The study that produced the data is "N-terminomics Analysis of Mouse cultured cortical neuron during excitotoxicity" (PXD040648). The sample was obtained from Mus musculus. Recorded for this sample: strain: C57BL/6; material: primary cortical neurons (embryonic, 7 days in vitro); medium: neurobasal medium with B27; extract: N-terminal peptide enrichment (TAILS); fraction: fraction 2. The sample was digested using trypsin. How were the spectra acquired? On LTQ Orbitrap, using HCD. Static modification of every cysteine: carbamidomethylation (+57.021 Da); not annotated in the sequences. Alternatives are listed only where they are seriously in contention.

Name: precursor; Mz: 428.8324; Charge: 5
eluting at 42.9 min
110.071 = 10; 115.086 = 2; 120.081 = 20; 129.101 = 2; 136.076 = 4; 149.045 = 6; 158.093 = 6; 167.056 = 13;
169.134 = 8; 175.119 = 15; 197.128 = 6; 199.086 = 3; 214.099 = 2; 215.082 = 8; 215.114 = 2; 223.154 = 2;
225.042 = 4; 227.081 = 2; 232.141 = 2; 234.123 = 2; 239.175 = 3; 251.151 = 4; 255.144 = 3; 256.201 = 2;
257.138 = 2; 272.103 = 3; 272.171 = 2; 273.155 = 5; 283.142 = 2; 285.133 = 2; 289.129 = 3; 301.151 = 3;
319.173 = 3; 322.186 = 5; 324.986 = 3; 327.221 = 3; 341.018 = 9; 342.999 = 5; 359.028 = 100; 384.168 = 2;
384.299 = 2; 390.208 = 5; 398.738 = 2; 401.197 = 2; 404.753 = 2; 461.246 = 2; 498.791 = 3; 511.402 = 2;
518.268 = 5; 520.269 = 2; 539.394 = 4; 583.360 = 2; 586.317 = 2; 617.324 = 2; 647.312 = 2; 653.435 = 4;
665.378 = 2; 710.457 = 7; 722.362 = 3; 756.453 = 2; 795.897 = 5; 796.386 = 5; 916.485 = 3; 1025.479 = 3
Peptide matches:
1) (me2+4)-APVLHFYVRPSGHEGAASGR	fairly confident, 90%
Molecular formula: C96H142[2H]4N30O26; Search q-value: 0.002; Source protein: Phosphoribosylformylglycinamidine synthase (Pfas, Q5SUR0); Protein positions: 2-21; Order not shown by the fragments: A1-H5, Y7-R9, P10-H13
Labelled peaks: 110.071 (imm H); 120.081 (imm F); 136.076 (imm Y); 158.093 (y1-17); 175.119 (y1); 215.114 (y2-17); 232.141 (y2); 319.173 (y3); 390.208 (y4); 461.246 (y5); 518.268 (y6); 647.312 (y7); 722.362 (y14(2+)); 795.897 (y15(2+)); 1025.479 (y11)